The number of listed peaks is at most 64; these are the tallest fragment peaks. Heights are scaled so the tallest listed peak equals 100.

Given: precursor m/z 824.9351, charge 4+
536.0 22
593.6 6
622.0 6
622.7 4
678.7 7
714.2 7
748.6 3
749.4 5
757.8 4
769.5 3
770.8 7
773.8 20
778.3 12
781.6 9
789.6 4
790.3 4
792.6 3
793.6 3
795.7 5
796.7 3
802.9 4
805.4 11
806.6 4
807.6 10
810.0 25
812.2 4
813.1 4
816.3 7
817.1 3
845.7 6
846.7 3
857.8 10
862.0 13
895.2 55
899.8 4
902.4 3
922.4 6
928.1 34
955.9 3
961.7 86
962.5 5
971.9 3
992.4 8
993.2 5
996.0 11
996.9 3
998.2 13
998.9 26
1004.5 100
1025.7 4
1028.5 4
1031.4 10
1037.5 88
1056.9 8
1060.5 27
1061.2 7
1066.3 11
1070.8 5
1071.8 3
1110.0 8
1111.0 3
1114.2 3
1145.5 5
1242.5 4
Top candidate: TSVQTVVVGHAVEFEC[+71.0371]LALGDPKPQVTWSK
Probability: 0.80
Precursor neutral mass: 3295.711 Da
Peak labels:
536.0: y9^2
857.8: y15^2
996.0: y17^2
1110.0: y19^2
1066.3: y29^3
792.6: b15^2
1056.9: b20^2
1114.2: b21^2

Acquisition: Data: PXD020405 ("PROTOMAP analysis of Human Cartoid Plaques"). The sample analysed here came from Homo sapiens. Recorded for this sample: material: carotid atherosclerotic plaque tissue; clinical group: carotid atherosclerosis; method: SDS-PAGE in-gel tryptic digest, label-free LC-MS/MS; fraction: gel band 2. Proteins were proteolysed with trypsin. Peptide fragmentation: CID. Expect fragment mass errors of up to 0.5 m/z.